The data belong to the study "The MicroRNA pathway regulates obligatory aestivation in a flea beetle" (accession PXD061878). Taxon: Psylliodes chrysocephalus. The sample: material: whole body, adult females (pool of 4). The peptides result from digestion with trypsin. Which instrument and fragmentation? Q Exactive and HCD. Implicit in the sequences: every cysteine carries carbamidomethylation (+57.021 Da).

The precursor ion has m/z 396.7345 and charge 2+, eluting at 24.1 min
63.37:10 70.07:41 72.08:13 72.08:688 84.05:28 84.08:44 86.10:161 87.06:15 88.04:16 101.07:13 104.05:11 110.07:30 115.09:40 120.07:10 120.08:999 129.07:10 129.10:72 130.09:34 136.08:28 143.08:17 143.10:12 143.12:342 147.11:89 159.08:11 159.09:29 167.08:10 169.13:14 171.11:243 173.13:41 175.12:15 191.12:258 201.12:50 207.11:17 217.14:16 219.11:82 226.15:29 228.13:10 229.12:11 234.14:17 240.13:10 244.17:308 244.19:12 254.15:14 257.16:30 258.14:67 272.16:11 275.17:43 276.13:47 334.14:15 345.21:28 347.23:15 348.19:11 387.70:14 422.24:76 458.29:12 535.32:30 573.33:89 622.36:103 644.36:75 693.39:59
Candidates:
  VASLFQK (confident)
Modified residues: none; Molecular formula: C37H61N9O10; Calculated mass: 791.4541 Da; Explained intensity: 71%; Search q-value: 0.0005; Source protein: Hydroxysteroid dehydrogenase-like protein 2 (PSYICH_LOCUS8619, A0A9P0GF12); Residues: 308-314; Species: Psylliodes chrysocephalus; Observed mass: 791.454 Da
Fragment annotation: 147.11: y1, 275.17: y2, 422.24: y3, 535.32: y4, 622.36: y5, 693.39: y6, 171.11: b2, 258.14: b3, 129.10: y1-H2O, 130.09: y1-NH3, 257.16: y2-H2O, 240.13: b3-H2O, 143.12: a2, 159.08: int AS, 173.13: int SL-CO, 201.12: int SL, 276.13: int FQ, 72.08: V immonium, 84.05: Q-NH3 immonium, 84.08: K-NH3 immonium, 86.10: L/I immonium, 101.07: Q immonium, 120.08: F immonium